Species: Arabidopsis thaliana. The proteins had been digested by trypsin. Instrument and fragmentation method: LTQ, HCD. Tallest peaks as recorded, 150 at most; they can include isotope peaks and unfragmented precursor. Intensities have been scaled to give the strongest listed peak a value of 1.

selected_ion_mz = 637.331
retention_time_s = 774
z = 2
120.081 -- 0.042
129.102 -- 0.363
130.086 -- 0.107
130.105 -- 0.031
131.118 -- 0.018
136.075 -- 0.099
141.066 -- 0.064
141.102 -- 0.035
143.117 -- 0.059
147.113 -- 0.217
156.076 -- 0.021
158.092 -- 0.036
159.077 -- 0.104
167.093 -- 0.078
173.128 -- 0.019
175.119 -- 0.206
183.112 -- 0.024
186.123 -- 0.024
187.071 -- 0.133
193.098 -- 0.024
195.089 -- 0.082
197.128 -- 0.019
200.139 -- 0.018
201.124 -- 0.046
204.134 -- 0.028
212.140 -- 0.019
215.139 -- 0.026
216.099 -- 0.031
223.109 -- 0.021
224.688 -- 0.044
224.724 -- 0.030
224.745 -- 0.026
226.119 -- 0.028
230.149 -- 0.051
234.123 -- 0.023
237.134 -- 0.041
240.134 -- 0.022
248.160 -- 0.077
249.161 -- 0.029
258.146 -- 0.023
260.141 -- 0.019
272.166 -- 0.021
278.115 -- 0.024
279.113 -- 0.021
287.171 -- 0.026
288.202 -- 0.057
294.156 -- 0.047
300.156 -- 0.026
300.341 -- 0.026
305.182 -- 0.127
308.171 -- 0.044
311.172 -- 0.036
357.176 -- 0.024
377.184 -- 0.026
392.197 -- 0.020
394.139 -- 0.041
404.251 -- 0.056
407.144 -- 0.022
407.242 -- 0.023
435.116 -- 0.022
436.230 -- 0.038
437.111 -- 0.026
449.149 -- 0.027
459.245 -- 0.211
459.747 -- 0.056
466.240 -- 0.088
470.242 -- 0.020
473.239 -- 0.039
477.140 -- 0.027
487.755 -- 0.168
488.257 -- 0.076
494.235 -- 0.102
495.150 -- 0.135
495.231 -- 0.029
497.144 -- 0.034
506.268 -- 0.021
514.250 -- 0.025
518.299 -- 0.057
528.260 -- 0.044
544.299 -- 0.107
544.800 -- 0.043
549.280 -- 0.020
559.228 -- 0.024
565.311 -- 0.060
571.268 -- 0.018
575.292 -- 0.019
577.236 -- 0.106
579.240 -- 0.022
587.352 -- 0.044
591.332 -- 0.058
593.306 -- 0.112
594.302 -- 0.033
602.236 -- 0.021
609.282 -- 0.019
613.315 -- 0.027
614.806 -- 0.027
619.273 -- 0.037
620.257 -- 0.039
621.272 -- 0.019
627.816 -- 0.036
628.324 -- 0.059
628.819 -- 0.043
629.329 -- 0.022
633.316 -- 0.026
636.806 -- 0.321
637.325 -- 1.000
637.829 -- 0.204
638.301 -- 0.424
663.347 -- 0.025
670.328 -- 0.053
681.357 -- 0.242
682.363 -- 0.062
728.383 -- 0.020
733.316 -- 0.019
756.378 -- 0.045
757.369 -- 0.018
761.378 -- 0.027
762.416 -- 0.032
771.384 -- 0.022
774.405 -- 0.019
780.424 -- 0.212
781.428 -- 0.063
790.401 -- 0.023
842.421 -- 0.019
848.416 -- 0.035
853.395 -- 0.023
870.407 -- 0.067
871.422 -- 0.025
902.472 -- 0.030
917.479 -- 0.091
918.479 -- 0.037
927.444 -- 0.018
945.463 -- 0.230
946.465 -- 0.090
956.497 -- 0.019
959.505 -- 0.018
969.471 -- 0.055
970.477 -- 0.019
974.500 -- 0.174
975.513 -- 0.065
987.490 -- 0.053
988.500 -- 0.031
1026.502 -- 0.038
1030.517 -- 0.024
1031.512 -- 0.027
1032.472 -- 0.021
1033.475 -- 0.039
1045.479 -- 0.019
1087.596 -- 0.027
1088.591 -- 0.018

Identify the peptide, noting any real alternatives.
GEIGHVYNVGTK
Estimated probability: 99%
Other candidates: nothing close

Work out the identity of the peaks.
129.102 y1-H2O, 130.086 y1-NH3, 130.105 y1-H2O+i, 136.075 imm. Y, 147.113 y1, 159.077 a2, 167.093 int(GH-CO), 187.071 b2, 195.089 int(GH), 230.149 y2-H2O, 237.134 int(HV), 240.134 int(VGT-H2O), 248.160 y2, 249.161 y2+i, 258.146 int(VGT), 278.115 int(YN), 287.171 y3-H2O, 294.156 int(GHV), 300.156 b3, 305.182 y3, 308.171 int(IGH), 357.176 b4, 377.184 int(VYN), 404.251 y4, 407.242 int(IGHV), 459.245 y8^2, 459.747 y8^2+i, 466.240 a5, 487.755 y9^2, 488.257 y9^2+i, 494.235 b5, 518.299 y5, 544.299 y10^2, 544.800 y10^2+i, 565.311 a6, 575.292 b6-H2O, 593.306 b6, 628.324 prec-H2O^2, 637.325 prec^2, 637.829 prec^2+i, 663.347 y6-H2O, 681.357 y6, 682.363 y6+i, 756.378 b7, 762.416 y7-H2O, 780.424 y7, 781.428 y7+i, 853.395 b8-NH3, 870.407 b8, 917.479 y8, 918.479 y8+i, 956.497 y9-H2O, 969.471 b9, 970.477 b9+i, 974.500 y9, 1026.502 b10, 1087.596 y10, 1088.591 y10+i